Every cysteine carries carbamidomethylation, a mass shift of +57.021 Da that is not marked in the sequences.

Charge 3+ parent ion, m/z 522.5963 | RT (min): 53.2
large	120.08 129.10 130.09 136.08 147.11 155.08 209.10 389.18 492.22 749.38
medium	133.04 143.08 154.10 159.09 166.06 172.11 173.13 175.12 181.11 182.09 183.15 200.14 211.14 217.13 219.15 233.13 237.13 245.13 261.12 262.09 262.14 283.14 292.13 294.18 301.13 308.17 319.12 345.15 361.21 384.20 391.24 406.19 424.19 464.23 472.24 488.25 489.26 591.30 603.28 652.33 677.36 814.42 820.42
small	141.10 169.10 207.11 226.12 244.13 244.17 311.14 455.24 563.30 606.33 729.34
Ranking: {"QAYFVHAPYQVDK": "99%"}
Modified residues: none
Monoisotopic mass: 1564.7674 Da
Matched intensity: 70%
Bonds covered: 7 of 12
Organism: Proteus mirabilis
Residues the ladder does not order: Q1-H6
Peak identities:
y1	147.11
y2	262.14
y3	361.21
y3²⁺	181.11
y4	489.26
y5	652.33
y6	749.38
y7	820.42
y1-H2O	129.10
y1-NH3	130.09
y2-H2O	244.13
y4-NH3	472.24
b2-H2O	182.09
b3-H2O	345.15
b4-H2O	492.22
b5-H2O	591.30
b6-NH3	729.34
a2	172.11
internal AP-CO	141.10
internal AP	169.10
internal HA	209.10
internal PY-CO	233.13
internal VH	237.13
internal PY	261.12
internal YF-CO	283.14
internal YQ	292.13
internal VHA	308.17
internal YF	311.14
internal FVH	384.20
internal PYQ	389.18
internal FVHA	455.24
internal PYQV	488.25
internal PYQVD	603.28
Imm-F	120.08
Imm-Y	136.08

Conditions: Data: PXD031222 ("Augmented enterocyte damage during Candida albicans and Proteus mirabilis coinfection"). Species in the dataset: Candida albicans and Proteus mirabilis HI4320. Conditions of this sample: strain: HI4320; medium: KBM cell culture medium; treatment: none (unconditioned medium); time: 5 h. Digestion protease: trypsin. MS instrument: Q Exactive HF.